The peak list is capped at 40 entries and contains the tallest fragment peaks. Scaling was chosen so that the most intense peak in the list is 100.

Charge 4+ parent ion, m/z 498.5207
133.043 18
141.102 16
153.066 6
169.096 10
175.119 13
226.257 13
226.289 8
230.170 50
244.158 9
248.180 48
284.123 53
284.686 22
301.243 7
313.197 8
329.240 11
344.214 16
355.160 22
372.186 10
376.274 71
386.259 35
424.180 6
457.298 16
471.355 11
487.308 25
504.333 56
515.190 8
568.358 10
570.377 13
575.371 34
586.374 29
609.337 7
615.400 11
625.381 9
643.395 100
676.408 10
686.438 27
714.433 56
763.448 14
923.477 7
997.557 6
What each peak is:
y1 +K[TMT6plex]	376.274
y2 +Q	504.333
y3 +A	575.371
y5 +ST	763.448
y6 +C[Carbamidomethyl]	923.477
b1 +[TMT6plex]-V	329.240
b2 +G	386.259
b4 +LS	586.374
b5 +G	643.395
b6 +A	714.433
b9 +PAD	997.557
y2-NH3	487.308
y2-NH3++	244.158
b4-H2O	568.358
b5-H2O	625.381
a1	301.243
a5	615.400
a6	686.438
int AP-CO	141.102
int AP	169.096
int PAD	284.123
int APAD	355.160
int PADAC[Carbamidomethyl]	515.190
imm C(cam)	133.043
intact tag	230.170
Ranked matches:
  [TMT6plex]-VGLSGAPADAC[Carbamidomethyl]STAQK[TMT6plex]: very high
PTMs: a TMT 6/10/11-plex tag on the N-terminus, carbamidomethylation on C11 and a TMT 6/10/11-plex tag on K16
Molecular formula: C78[13C]8H145N21[15N]2O28S
Monoisotopic mass: 1990.0559 Da
Mass error: -1.1 ppm
Explained intensity: 77%
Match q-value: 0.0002
Protein: N-acylneuraminate cytidylyltransferase (CMAS, Q8NFW8)
Position in protein: 384-399
Species: Homo sapiens

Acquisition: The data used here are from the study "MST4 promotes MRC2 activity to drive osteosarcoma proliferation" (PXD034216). The sample analysed here came from Homo sapiens. Conditions of this sample: strain: SaOS-2; material: osteosarcoma cells; tmt mix: MST4 overexpression and empty vector control, three replicates each. Digestion protease: trypsin. Instrument: Orbitrap Fusion (fragmentation by HCD).